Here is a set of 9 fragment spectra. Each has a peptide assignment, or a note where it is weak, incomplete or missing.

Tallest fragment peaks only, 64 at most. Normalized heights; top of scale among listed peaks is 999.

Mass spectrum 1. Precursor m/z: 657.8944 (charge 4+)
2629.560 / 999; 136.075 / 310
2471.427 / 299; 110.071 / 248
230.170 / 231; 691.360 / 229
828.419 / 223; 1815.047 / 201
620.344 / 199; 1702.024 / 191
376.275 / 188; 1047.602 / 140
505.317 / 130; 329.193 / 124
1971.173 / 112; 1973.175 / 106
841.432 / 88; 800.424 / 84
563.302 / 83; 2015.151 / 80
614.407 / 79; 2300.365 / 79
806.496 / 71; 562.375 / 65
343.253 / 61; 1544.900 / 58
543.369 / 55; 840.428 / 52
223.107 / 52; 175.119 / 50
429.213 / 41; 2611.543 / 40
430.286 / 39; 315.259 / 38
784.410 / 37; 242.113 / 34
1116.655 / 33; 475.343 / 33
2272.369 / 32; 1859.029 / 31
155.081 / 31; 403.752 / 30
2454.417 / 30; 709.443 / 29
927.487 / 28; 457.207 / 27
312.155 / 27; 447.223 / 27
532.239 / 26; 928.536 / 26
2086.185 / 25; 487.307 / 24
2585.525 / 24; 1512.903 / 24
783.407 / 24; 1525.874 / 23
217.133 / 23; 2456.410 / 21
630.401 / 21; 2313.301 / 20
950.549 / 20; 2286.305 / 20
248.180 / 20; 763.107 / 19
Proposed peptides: {"[+229.1629]-ISLAPTDVK[+229.1629]ELSTK[+229.1629]EPGR": "strong, 90%"}
Modifications: a TMT 6/10/11-plex tag on the N-terminus, a TMT 6/10/11-plex tag on K9 and a TMT 6/10/11-plex tag on K14 | Matched intensity: 20% | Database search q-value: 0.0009
Fragment assignments: 230.170 = tag ion; 1702.024 = y11; 329.193 = y3; 2015.151 = y14; 614.407 = b4; 2300.365 = b15; 343.253 = b1; 543.369 = b3; 175.119 = y1; 430.286 = b2; 315.259 = a1; 1116.655 = y8; 2272.369 = a15; 2086.185 = y15; 1512.903 = b10; 950.549 = y13-H2O^2; 2286.305 = y17

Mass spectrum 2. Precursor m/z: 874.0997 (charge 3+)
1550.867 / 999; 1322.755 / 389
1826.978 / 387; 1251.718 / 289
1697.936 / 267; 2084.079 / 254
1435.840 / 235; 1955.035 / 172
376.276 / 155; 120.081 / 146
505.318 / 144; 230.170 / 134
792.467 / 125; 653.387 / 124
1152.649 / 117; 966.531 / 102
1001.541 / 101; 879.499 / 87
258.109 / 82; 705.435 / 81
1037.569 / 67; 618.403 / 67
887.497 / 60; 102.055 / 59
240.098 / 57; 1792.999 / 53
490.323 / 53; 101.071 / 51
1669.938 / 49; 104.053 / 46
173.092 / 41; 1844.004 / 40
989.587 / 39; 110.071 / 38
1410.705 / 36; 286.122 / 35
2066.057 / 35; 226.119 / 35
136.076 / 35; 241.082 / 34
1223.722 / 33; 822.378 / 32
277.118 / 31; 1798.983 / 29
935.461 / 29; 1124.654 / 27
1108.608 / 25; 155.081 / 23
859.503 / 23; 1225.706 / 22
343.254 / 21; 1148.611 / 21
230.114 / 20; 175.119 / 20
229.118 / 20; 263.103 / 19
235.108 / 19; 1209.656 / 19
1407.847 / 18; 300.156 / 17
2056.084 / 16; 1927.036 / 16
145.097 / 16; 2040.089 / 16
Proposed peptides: {"[+229.1629]-IFYPHNFFDQFLATEVC[+57.0215]SR": "strong, 90%"}
Modifications: a TMT 6/10/11-plex tag on the N-terminus and carbamidomethylation on C17 | Matched intensity: 17% | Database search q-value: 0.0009
Fragment assignments: 120.081 = immonium F; 230.170 = tag ion; 653.387 = b3; 1001.541 = b6; 887.497 = b5; 102.055 = immonium E; 490.323 = b2; 101.071 = immonium Q; 110.071 = immonium H; 1410.705 = b9; 136.076 = immonium Y; 822.378 = y7; 935.461 = y8; 859.503 = a5; 343.254 = b1; 1148.611 = b7; 175.119 = y1

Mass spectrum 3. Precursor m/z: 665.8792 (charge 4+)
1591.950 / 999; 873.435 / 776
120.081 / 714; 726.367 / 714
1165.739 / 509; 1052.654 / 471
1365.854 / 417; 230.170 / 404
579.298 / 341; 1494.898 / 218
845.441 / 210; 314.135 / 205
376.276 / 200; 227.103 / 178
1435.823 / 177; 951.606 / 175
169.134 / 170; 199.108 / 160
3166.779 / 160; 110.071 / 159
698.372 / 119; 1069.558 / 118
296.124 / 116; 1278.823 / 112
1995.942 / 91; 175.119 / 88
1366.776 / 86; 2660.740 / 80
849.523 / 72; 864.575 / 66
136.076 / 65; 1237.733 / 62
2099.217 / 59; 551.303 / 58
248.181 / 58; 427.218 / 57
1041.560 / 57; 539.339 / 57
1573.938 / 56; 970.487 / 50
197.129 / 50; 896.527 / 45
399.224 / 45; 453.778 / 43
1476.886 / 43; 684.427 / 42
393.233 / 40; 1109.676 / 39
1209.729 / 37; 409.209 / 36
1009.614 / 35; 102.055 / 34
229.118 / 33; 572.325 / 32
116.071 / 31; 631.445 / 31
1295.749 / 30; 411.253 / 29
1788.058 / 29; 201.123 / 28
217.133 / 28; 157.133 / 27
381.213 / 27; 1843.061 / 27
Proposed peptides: {"[+229.1629]-YGEFFPVPESILTSMK[+229.1629]K[+229.1629]": "very strong, 99%"}
Modifications: a TMT 6/10/11-plex tag on the N-terminus, a TMT 6/10/11-plex tag on K16 and a TMT 6/10/11-plex tag on K17 | Matched intensity: 82% | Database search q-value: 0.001
Fragment assignments: 1591.950 = y10; 873.435 = b5; 120.081 = immonium F; 726.367 = b4; 1165.739 = y6; 1052.654 = y5; 1365.854 = y8; 230.170 = tag ion; 579.298 = b3; 1494.898 = y9; 845.441 = a5; 314.135 = internal PES; 376.276 = y1; 227.103 = internal PE; 951.606 = y4; 169.134 = internal PV-CO; 199.108 = internal PE-CO; 698.372 = a4; 1069.558 = b7; 296.124 = internal PES-H2O; 1278.823 = y7; 864.575 = y3; 136.076 = immonium Y; 551.303 = a3; 427.218 = internal PESI; 1041.560 = a7; 1573.938 = y10-H2O; 970.487 = b6; 197.129 = internal PV; 1476.886 = y9-H2O; 393.233 = b1; 102.055 = immonium E; 1788.058 = y12; 201.123 = internal SI

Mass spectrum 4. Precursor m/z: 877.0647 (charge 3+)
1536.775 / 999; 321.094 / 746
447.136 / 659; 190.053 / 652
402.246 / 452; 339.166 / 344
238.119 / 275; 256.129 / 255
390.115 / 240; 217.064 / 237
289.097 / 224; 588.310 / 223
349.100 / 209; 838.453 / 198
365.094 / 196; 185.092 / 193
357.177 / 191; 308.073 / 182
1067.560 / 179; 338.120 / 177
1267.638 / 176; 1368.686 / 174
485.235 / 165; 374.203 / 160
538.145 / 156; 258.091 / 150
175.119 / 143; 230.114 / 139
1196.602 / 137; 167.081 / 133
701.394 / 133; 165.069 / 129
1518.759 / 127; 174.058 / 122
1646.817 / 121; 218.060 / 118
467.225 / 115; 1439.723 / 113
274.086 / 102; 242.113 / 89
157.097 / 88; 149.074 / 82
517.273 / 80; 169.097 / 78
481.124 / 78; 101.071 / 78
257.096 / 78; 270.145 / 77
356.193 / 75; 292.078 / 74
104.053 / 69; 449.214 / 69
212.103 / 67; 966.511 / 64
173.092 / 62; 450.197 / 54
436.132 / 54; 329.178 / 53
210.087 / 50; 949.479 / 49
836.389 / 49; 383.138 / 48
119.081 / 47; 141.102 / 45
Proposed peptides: {"[+42.0106]-M[+15.9949]MC[+57.0215]GAPSATQPATAETQHIADQVR": "moderate, 65%", "[+42.0106]-MM[+15.9949]C[+57.0215]GAPSATQPATAETQHIADQVR": "very weak, 30%"}
The peaks do not settle the modification site.
Fragment assignments, taking the likeliest candidate: 1536.775 = y14; 321.094 = b2; 190.053 = b1; 402.246 = y3; 238.119 = internal APS-H2O; 256.129 = internal APS; 289.097 = internal C[+57.0215]GA; 588.310 = y5; 349.100 = internal MC[+57.0215]G; 838.453 = y7; 185.092 = internal PS; 357.177 = internal PSAT; 1067.560 = y9; 1267.638 = y11; 1368.686 = y12; 485.235 = internal PSATQ; 538.145 = b4; 175.119 = y1; 230.114 = internal TQ; 1196.602 = y10; 167.081 = internal PS-H2O; 701.394 = y6; 1518.759 = y14-H2O; 1646.817 = y15-H2O; 218.060 = internal C[+57.0215]G; 1439.723 = y13; 157.097 = internal PS-CO; 517.273 = y4; 169.097 = internal AP; 481.124 = b3; 101.071 = immonium Q; 257.096 = b2-CH4SO; 270.145 = internal PAT; 292.078 = internal MC[+57.0215]; 104.053 = immonium M; 212.103 = internal TQ-H2O; 966.511 = y8; 173.092 = internal AT; 949.479 = y8-NH3; 141.102 = internal AP-CO

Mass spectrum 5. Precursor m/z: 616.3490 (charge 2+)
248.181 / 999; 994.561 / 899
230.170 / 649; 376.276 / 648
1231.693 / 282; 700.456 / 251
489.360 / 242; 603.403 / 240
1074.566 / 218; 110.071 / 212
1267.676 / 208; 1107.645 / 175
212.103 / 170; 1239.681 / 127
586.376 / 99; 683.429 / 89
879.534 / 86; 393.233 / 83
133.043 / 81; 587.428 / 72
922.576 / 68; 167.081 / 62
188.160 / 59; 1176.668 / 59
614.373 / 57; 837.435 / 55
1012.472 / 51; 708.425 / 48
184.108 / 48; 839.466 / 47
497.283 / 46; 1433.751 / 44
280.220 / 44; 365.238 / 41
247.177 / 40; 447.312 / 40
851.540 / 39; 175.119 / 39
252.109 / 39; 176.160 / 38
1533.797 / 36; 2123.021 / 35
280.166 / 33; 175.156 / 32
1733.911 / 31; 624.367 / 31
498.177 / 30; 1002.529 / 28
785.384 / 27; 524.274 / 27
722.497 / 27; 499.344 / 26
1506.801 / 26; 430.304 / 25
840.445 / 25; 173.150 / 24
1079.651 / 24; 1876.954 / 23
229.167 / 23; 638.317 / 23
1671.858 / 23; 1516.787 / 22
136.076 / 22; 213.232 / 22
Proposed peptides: {"[+229.1629]-YMGGFAK[+229.1629]": "strong, 90%"}
Modifications: a TMT 6/10/11-plex tag on the N-terminus and a TMT 6/10/11-plex tag on K7 | Matched intensity: 26% | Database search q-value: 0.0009
Fragment assignments: 230.170 = tag ion; 376.276 = y1; 1231.693 = parent; 393.233 = b1; 708.425 = y5; 839.466 = y6; 365.238 = a1; 447.312 = y2; 785.384 = b5; 524.274 = b2; 638.317 = b4; 136.076 = immonium Y

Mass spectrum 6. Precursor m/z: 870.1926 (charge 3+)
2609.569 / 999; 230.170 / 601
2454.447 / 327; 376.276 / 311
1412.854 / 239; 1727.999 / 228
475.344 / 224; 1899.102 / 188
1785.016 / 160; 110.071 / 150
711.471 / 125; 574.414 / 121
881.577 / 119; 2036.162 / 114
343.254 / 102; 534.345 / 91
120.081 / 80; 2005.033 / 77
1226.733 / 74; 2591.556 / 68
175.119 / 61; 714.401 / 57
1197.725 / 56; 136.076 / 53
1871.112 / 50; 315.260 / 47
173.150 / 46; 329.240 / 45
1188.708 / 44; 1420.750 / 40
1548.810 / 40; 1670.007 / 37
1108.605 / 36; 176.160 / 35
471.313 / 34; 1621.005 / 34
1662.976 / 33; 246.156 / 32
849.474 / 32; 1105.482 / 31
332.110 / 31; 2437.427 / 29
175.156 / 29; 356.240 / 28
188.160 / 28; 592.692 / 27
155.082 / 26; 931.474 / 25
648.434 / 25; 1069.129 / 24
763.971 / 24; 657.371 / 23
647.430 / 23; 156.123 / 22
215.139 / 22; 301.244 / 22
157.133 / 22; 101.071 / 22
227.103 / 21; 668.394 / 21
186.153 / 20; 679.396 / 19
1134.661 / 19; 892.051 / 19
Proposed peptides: {"[+229.1629]-LQNEILK[+229.1629]DLSDGIHVVK[+229.1629]": "very strong, 99%"}
Modifications: a TMT 6/10/11-plex tag on the N-terminus, a TMT 6/10/11-plex tag on K7 and a TMT 6/10/11-plex tag on K17 | Matched intensity: 44% | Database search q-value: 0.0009
Fragment assignments: 230.170 = tag ion; 376.276 = y1; 1412.854 = b8; 1727.999 = b11; 475.344 = y2; 1785.016 = b12; 110.071 = immonium H; 711.471 = y4; 574.414 = y3; 881.577 = y6; 343.254 = b1; 714.401 = b4; 315.260 = a1; 471.313 = b2; 356.240 = y4^2; 101.071 = immonium Q

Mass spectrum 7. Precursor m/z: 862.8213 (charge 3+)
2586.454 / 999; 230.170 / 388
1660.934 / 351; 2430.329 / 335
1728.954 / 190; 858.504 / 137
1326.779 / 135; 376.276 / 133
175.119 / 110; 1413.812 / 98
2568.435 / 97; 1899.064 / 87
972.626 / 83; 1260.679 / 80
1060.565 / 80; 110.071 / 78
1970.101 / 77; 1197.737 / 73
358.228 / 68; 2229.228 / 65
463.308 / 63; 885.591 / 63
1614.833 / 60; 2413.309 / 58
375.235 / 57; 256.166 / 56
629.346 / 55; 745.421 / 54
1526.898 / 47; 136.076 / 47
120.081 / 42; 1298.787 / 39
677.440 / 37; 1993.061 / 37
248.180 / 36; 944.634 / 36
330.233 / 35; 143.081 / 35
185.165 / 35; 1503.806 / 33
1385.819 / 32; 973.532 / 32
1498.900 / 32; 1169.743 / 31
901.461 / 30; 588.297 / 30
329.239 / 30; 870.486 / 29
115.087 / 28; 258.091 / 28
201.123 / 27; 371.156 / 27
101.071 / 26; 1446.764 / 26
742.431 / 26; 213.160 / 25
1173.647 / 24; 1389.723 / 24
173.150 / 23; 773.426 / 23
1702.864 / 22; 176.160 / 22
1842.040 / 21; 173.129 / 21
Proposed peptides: {"[+229.1629]-QGLK[+229.1629]SPQESLSDLGAIESLR": "very strong, 99%"}
Modifications: a TMT 6/10/11-plex tag on the N-terminus and a TMT 6/10/11-plex tag on K4 | Matched intensity: 63% | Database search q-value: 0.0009
Fragment assignments: 2586.454 = parent; 230.170 = tag ion; 1728.954 = b12; 858.504 = y8; 1326.779 = b8; 175.119 = y1; 1413.812 = b9; 1899.064 = b14; 972.626 = b5; 1260.679 = y12; 1060.565 = y10; 1970.101 = b15; 1197.737 = b7; 358.228 = b1; 2229.228 = y19; 885.591 = b4; 1614.833 = y15; 375.235 = y3; 745.421 = y7; 1526.898 = b10; 1298.787 = a8; 944.634 = a5; 330.233 = a1; 1385.819 = a9; 973.532 = y9; 1498.900 = a10; 1169.743 = a7; 101.071 = immonium Q; 1173.647 = y11; 1389.723 = y13; 1842.040 = b13

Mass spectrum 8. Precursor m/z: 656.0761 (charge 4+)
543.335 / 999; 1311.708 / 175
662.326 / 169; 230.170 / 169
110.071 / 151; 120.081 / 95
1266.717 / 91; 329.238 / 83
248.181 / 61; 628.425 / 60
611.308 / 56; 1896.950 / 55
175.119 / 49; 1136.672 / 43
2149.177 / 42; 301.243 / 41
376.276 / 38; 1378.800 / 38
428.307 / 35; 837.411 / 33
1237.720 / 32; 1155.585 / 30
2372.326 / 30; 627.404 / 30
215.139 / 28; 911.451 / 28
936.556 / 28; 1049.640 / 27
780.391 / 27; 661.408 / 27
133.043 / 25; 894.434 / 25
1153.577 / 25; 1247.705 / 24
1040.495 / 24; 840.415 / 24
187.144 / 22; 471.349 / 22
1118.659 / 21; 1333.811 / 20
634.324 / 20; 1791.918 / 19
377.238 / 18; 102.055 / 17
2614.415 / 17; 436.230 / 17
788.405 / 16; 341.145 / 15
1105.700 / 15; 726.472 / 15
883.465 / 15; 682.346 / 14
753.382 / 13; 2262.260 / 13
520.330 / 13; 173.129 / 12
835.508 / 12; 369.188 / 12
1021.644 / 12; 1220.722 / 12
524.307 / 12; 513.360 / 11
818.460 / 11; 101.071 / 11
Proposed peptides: {"[+229.1629]-MTGGGFGGC[+57.0215]TVTLLEASAAPHAMR": "strong, 90%"}
Modifications: a TMT 6/10/11-plex tag on the N-terminus and carbamidomethylation on C9 | Matched intensity: 23% | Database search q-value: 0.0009
Fragment assignments: 230.170 = tag ion; 110.071 = immonium H; 120.081 = immonium F; 611.308 = y5; 175.119 = y1; 837.411 = b7; 911.451 = y9; 780.391 = b6; 133.043 = immonium C(cam); 894.434 = b8; 1153.577 = y11; 1040.495 = y10; 840.415 = y8; 102.055 = immonium E; 682.346 = y6; 753.382 = y7

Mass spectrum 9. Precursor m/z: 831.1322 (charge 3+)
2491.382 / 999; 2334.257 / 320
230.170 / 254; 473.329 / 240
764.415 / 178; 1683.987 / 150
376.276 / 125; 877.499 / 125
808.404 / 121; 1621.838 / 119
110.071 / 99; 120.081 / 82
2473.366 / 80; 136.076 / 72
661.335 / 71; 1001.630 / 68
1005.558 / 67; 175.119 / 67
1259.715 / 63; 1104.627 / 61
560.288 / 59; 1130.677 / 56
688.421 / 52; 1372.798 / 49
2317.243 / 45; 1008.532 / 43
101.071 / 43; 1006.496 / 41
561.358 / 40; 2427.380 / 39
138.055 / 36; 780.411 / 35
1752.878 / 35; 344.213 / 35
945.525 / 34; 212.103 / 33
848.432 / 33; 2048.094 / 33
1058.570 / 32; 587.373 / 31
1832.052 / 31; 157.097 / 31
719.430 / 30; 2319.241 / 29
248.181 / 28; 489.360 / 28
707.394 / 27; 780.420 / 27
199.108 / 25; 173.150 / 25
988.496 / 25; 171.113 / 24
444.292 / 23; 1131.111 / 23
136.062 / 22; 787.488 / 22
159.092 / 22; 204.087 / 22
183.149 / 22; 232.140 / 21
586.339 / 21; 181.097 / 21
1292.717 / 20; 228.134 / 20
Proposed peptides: {"[+229.1629]-NSETFPTILEEAK[+229.1629]ELVGR": "very strong, 99%"}
Modifications: a TMT 6/10/11-plex tag on the N-terminus and a TMT 6/10/11-plex tag on K13 | Matched intensity: 47% | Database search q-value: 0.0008
Fragment assignments: 2491.382 = parent; 230.170 = tag ion; 1683.987 = y13; 808.404 = b5; 120.081 = immonium F; 661.335 = b4; 1001.630 = y7; 175.119 = y1; 1259.715 = y9; 560.288 = b3; 1130.677 = y8; 1372.798 = y10; 1006.496 = b7; 780.411 = a5; 344.213 = b1; 2048.094 = b14; 988.496 = b7-H2O; 444.292 = y4; 232.140 = y2

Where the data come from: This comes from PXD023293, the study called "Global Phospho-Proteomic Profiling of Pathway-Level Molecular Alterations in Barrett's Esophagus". The biological material was derived from Homo sapiens. Pilot study mapping proteome and phosphoproteome changes in Barrett's esophagus lesions versus paired adjacent normal squamous tissue and biopsies from non-Barrett's patients. Two cohorts of ten biopsies each (discovery, deeply fractionated; validation, shallow) were TMT-multiplexed, with phosphopeptide enrichment. Proteins were digested with trypsin. MS used: Q Exactive HF-X. Where isotope peaks gave a fragment's charge, it was converted to its singly charged m/z.